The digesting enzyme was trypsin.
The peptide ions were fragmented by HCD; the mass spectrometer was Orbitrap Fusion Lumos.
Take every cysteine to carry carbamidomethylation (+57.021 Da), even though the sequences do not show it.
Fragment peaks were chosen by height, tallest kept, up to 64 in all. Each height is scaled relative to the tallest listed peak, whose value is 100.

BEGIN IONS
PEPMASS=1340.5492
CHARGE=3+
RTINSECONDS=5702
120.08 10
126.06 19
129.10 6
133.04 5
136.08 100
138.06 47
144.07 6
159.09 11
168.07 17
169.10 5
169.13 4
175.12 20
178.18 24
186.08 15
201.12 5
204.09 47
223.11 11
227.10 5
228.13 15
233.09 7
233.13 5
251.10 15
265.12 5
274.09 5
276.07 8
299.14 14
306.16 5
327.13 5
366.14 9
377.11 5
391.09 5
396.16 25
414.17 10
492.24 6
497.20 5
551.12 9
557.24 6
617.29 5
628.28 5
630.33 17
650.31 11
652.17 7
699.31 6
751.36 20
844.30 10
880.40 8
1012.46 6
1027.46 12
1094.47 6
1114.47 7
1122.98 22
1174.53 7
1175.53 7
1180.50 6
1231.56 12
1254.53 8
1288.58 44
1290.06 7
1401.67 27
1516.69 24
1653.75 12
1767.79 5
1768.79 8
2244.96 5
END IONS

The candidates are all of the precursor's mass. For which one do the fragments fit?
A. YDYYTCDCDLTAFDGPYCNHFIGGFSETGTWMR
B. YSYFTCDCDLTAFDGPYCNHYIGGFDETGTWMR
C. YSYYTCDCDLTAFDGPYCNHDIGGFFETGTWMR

The answer is C. Match counts for b and y ions: 6 for A, 8 for B and 20 for C.

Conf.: firm, 99%
Labelled peaks:
- imm. F, 120.08
- imm. C(cam), 133.04
- imm. Y, 136.08
- imm. W, 159.09
- y1, 175.12
- a2, 223.11
- int. IGG, 228.13
- b2-H2O, 233.09
- b2, 251.10
- int. YT, 265.12
- int. CD, 276.07
- int. YY-CO, 299.14
- y2, 306.16
- int. YY, 327.13
- int. TCD, 377.11
- int. DCD, 391.09
- b3-H2O, 396.16
- b3, 414.17
- y3, 492.24
- int. CDCD, 551.12
- y5, 650.31
- y6, 751.36
- y7, 880.40
- y8, 1027.46
- y18^2+, 1094.47
- y19-NH3^2+, 1114.47
- y19^2+, 1122.98
- y9, 1174.53
- y9 iso1, 1175.53
- y20^2+, 1180.50
- y10, 1231.56
- y11, 1288.58
- y12, 1401.67
- y13, 1516.69
- y14, 1653.75
- y15, 1767.79
- y15 iso1, 1768.79
- y19, 2244.96